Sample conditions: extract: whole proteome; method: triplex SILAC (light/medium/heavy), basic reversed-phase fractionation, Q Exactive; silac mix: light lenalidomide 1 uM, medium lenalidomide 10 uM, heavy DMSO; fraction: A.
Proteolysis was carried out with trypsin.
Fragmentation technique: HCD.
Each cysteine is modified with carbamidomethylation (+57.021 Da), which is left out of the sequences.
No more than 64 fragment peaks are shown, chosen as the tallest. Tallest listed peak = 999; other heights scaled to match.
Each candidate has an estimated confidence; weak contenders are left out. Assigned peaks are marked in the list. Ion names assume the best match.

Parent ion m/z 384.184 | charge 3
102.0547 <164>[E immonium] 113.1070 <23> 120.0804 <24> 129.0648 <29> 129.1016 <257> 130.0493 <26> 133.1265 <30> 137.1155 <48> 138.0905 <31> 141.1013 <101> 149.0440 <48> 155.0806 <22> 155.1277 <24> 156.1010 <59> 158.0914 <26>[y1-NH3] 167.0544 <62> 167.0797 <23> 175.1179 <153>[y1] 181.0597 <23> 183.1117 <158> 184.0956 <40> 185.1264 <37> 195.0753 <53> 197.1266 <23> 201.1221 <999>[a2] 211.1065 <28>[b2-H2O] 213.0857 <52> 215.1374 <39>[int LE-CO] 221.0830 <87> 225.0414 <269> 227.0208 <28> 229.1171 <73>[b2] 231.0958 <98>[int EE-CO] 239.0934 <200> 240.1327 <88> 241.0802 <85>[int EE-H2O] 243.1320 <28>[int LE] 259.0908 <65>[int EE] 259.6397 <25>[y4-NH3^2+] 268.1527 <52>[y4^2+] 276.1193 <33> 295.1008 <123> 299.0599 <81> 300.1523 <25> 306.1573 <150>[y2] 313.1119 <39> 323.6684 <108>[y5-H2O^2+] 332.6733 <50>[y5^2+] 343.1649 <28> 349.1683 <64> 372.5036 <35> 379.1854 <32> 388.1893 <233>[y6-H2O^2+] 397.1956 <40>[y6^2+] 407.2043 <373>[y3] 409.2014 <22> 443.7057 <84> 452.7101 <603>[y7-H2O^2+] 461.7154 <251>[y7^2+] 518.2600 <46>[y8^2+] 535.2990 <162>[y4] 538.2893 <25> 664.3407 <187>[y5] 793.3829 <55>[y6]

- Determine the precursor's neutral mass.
  Using (m/z − 1.00728) × 3, the mass is 1149.530 Da.

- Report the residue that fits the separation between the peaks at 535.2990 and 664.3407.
  The gap equals 129.0417 and corresponds to glutamate (E), which has a residue mass of 129.0426.

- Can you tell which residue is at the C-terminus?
  Arginine, i.e. R.

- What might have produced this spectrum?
  DLEEEKTMR
Certainty: 99%

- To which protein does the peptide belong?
  CD2-associated protein (CD2AP, Q9Y5K6), residues 614 to 622.